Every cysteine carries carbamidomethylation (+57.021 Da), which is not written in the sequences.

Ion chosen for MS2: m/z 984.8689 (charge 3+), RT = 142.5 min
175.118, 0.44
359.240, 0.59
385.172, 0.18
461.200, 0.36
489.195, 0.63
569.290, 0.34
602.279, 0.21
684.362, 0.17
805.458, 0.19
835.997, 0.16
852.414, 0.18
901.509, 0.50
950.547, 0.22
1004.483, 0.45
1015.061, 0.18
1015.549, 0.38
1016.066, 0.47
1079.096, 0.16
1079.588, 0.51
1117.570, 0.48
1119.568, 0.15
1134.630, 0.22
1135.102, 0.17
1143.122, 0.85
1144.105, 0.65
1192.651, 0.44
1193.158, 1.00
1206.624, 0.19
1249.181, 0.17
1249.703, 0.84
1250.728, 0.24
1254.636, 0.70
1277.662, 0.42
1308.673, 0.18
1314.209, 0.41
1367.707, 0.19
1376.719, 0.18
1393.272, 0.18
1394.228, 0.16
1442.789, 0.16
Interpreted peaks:
175.118 → y1+
359.240 → y3+
950.547 → y17++
1015.061 → y18++
1079.096 → y19++
1143.122 → y20++
1192.651 → y21++
1249.181 → y22++
569.290 → b6+
385.172 → PGTE internal
1193.158 → y21++ 13C
Matches:
1. APGTELVQQEVMAAGLLRPQYLLDALR (probable, 90%)
Formula: C131H218N36O39S; Calculated monoisotopic mass: 2951.5903 Da; Matched intensity: 32%; Backbone bonds with an ion: 8 of 26; From protein: type I site-specific deoxyribonuclease (hsdR, Q5LPW4); Position in protein: 265-291; Species: Ruegeria pomeroyi

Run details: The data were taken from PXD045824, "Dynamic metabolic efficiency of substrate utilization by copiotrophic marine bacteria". The study's record names Alteromonas macleodii and Ruegeria pomeroyi DSS-3. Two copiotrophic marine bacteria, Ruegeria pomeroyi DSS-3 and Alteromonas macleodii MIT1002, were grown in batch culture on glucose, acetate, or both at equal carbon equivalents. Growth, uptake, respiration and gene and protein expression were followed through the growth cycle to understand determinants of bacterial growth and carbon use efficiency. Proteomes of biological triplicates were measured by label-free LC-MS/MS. The sample: strain: DSS-3; material: cells; medium: acetate. The proteins were cleaved with trypsin. Acquisition instrument: Orbitrap Fusion.